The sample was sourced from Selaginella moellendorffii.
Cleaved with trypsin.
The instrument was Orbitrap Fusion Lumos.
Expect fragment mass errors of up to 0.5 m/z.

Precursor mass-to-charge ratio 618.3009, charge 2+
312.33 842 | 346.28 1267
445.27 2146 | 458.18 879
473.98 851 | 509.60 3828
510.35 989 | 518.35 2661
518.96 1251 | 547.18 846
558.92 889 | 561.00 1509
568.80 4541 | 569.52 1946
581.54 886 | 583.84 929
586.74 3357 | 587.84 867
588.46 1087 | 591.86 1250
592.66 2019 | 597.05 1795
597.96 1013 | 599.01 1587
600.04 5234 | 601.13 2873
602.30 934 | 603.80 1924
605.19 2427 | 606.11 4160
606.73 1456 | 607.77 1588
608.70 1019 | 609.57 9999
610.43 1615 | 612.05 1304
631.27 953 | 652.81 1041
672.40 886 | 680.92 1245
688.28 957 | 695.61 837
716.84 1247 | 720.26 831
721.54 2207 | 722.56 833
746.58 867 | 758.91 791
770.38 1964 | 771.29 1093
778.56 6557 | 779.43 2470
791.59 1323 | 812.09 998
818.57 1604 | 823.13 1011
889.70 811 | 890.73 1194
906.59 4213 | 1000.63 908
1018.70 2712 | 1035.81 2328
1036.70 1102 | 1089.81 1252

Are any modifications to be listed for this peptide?
Yes, it has oxidation on M7.

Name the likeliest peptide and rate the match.
VTEQGEM[+15.9949]VQAK
Chance of being right: 99%

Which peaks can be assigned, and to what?
  609.57 p-H2O++
  778.56 y7
  568.80 y10++
  906.59 y8
  509.60 y9-H2O++
  1018.70 b9
  779.43 y7 isotope
  1035.81 y9
  721.54 y6
  592.66 y5
  791.59 b7
  346.28 y3
  1089.81 b10
  890.73 b8
  1036.70 y9 isotope
  1000.63 b9-H2O
  312.33 b3-H2O
  722.56 y6 isotope

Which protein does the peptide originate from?
phosphoenolpyruvate carboxylase (SELMODRAFT_148941, D8RQ18), residues 756 to 766 (not unique: other genes encoding it, 1).

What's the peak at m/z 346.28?
m/z 346.28 is labelled y3, which refers to the last 3 residues (QAK), charge 1+.

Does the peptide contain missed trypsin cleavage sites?
Zero missed sites.

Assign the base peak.
m/z 609.57, ion p-H2O++, the whole peptide after loss of water.